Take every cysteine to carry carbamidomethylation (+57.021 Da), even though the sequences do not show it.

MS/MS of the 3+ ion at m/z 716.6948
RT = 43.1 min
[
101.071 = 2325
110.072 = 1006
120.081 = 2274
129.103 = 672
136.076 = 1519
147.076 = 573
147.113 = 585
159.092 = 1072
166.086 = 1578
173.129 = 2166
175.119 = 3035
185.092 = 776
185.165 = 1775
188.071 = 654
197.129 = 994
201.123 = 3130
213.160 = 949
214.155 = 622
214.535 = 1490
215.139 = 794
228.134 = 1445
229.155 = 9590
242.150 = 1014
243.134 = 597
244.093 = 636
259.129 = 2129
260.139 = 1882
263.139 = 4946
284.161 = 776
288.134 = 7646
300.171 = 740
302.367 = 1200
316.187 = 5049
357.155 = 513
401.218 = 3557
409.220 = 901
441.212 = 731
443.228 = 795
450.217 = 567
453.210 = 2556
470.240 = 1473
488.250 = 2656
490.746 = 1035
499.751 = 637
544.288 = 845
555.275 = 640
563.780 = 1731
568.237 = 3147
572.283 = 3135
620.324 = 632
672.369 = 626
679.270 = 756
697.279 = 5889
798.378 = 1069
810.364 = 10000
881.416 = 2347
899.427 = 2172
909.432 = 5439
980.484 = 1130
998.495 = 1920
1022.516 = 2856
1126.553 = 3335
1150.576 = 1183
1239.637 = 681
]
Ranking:
- SLAHYPETVQLVLEDYDR - 99%
Formula: C96H146N24O32
Theoretical neutral mass: 2147.0535 Da
Order not fixed by the main ion series: S1-L2, A3-H4, P6-E7, Y16-D17
Peak labels:
810.36	y6
697.28	y5
909.43	y7
1126.55	b10
568.24	y4
572.28	b5
201.12	b2
175.12	y1
1022.52	y8
453.21	y3
881.42	b8-18
101.07	immonium Q
899.43	b8
173.13	a2
998.50	b9
185.17	int LV-28
563.78	b10^2
136.08	immonium Y
228.13	int VQ
1150.58	y9
980.48	b9-18
798.38	b7
490.75	b9-18^2
242.15	int QL
110.07	immonium H
213.16	int LV
409.22	b4
544.29	a5
215.14	int LE-28
679.27	y5-18
441.21	b8-18^2
1239.64	b11
555.28	int PETVQ
499.75	b9^2
620.32	b11^2
214.16	int QL-28
243.13	int LE
450.22	b8^2

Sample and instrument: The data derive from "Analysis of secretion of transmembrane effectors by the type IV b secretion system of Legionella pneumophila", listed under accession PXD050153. The sample was obtained from Legionella pneumophila. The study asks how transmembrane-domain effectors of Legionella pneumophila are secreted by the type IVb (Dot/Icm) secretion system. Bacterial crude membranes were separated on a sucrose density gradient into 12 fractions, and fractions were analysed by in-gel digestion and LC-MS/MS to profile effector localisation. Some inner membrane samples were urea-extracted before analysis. Protease: trypsin. Instrument: Q Exactive (fragmentation by HCD).